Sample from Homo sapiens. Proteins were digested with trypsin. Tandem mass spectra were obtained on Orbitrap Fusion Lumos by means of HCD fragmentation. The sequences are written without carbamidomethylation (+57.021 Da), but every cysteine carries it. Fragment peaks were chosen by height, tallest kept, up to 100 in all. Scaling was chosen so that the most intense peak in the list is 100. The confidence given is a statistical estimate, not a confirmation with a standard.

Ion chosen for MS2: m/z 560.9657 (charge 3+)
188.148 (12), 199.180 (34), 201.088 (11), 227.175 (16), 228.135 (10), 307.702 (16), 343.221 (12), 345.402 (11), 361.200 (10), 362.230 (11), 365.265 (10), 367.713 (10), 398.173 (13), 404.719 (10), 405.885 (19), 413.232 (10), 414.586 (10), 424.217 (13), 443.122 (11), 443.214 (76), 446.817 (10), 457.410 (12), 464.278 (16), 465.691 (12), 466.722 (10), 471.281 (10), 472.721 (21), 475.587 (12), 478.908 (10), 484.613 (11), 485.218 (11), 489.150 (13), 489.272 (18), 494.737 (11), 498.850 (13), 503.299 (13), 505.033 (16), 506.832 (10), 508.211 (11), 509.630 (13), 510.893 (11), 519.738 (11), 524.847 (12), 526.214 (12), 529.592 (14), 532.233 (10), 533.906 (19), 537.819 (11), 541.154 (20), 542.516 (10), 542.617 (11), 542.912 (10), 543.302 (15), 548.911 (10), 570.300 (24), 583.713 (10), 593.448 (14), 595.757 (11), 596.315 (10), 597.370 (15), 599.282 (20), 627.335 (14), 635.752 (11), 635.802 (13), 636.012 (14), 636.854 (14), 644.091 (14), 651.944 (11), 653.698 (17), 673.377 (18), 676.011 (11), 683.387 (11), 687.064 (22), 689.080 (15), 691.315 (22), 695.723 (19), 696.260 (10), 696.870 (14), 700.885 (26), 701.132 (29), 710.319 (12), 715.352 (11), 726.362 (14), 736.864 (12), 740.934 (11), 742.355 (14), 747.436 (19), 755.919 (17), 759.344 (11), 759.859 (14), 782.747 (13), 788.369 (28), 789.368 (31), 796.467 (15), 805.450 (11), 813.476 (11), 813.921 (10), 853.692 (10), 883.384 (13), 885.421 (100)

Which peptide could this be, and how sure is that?
ILK[GG]QQAPPNTDWR
Confidence: high
Competing matches: none

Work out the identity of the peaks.
  885.421 y_7
  443.214 y_7²⁺
  199.180 a_2
  788.369 y_6
  570.300 internal K[GG]QQA
  691.315 y_5
  227.175 b_2
  796.467 b_6
  597.370 b_4
  361.200 y_2

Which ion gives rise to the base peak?
m/z 885.421 = y_7; the last 7 residues (PPNTDWR), charge 1+.

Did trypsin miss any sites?
The peptide contains none.

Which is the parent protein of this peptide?
Protocadherin gamma-B7 (PCDHGB7, Q9Y5F8), residues 802 to 814.